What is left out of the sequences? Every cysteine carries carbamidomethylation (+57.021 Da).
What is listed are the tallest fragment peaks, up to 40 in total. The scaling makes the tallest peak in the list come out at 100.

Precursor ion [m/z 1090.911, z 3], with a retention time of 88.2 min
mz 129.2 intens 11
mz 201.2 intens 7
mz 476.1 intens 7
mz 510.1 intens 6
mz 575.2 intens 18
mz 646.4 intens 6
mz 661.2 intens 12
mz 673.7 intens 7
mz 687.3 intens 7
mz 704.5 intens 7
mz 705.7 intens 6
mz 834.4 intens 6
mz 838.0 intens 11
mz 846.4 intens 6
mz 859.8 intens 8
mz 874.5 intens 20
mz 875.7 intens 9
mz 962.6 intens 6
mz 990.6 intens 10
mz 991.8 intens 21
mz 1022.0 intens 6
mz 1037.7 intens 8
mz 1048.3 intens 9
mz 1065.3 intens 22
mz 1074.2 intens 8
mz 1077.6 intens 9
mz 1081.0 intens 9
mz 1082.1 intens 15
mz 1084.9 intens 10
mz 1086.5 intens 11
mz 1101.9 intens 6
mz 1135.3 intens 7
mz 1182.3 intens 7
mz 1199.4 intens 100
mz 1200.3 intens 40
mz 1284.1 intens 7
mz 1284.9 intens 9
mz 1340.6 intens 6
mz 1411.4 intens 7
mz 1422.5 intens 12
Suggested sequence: DLAKFEGIPGGISTGGNVAAALELAGRPEFQGK
Assignment confidence: 0.60
Observed mass: 3269.711 Da
Peak assignments: 1199.4 y25^2+, 1422.5 y29^2+, 575.2 b5, 704.5 b6, 874.5 b8, 129.2 y1-H2O, 201.2 a2

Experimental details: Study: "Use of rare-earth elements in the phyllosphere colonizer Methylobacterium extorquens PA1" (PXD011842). The sample under study is from Methylorubrum extorquens PA1. Protease: trypsin. Fragmentation: HCD; instrument: Orbitrap Fusion. The fragment scans are low resolution (about ±0.5 m/z).